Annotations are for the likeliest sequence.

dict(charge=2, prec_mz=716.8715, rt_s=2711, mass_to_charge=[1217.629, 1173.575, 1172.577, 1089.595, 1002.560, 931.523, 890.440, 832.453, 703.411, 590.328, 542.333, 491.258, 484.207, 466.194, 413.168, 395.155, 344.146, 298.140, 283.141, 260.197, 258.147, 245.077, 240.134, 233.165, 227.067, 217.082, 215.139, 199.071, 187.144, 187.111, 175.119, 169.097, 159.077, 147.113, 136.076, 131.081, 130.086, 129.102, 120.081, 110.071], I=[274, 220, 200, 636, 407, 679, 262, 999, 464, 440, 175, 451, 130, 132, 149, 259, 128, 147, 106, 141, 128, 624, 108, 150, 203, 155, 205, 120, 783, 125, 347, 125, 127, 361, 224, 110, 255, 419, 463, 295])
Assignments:
  175.119 y1
  491.258 y5
  590.328 y6
  703.411 y7
  832.453 y8
  931.523 y9
  1002.560 y10
  1089.595 y11
  245.077 b2
  344.146 b3
  227.067 b2-H2O
  413.168 b4-H2O
  484.207 b5-H2O
  217.082 a2
  131.081 int SA-CO
  159.077 int SA
  240.134 int VSA-H2O
  258.147 int VSA
Shortlist:
* EDVSAVEIVGGTTR - 99%
Precursor mass error: +5.5 ppm
Bond coverage: 9 of 13
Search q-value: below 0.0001
Protein: Heat shock protein 105 kDa (HSPH1, A0A5F9CER0)

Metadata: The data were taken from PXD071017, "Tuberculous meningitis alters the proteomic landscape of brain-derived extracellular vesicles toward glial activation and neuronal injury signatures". The sample derives from Oryctolagus cuniculus. Brain tissue EVs isolated by differential centrifugation and size exclusion chromatography; SDS solubilization, trypsin/LysC digestion, C18 desalting; nanoLC-MS/MS on Orbitrap Exploris 240, 110 min gradient, label-free. Recorded for this sample: material: brain-derived extracellular vesicles. The proteins underwent trypsin digestion. Acquired on Orbitrap Exploris 240.